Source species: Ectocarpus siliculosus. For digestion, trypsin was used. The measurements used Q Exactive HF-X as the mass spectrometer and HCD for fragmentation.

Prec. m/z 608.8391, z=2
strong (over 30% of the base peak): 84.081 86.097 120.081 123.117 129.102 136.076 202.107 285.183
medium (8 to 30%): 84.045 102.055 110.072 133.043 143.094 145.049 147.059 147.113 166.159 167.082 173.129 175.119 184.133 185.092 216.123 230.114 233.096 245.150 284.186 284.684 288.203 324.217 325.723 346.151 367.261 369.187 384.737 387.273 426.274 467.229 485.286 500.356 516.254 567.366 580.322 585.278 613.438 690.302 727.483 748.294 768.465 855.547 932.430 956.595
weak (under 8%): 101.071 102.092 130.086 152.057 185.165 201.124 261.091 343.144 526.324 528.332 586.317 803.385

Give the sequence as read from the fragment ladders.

For the precursor at m/z 608.8391 in charge state 2+, the neutral mass is 1215.664 Da.

In the y series, reading runs from the C-terminus and begins at water plus a proton (19.018):
y1 175.119: +156.101 = R
y2 288.203: +113.084 = L/I
y3 387.273: +99.070 = V
y4 500.356: +113.083 = L/I
y5 613.438: +113.082 = L/I
y6 727.483: +114.045 = N
y7 855.547: +128.064 = Q
y8 956.595: +101.048 = T
From the last y ion to the whole peptide (MH+): 260.08 = a gap that fits E + M (order open)

Combined: (260.08 Da)TQNLLVLR. These steps give only the mass of each gap. Leu and Ile weigh the same, so both are written L.

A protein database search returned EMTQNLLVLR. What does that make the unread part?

The gap of 260.08 is EM, calculated 260.083.
The whole peptide comes to 1215.665 Da, against 1215.664 measured.

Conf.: high
Fragment assignments:
ion	m/z
y1	175.119
y2	288.203
y3	387.273
y4	500.356
y5	613.438
y6	727.483
y7	855.547
y8	956.595
b2	261.091
a1	102.055
a2	233.096
imm(E-H2O)	84.045
imm(L/I)	86.097
imm(Q)	101.071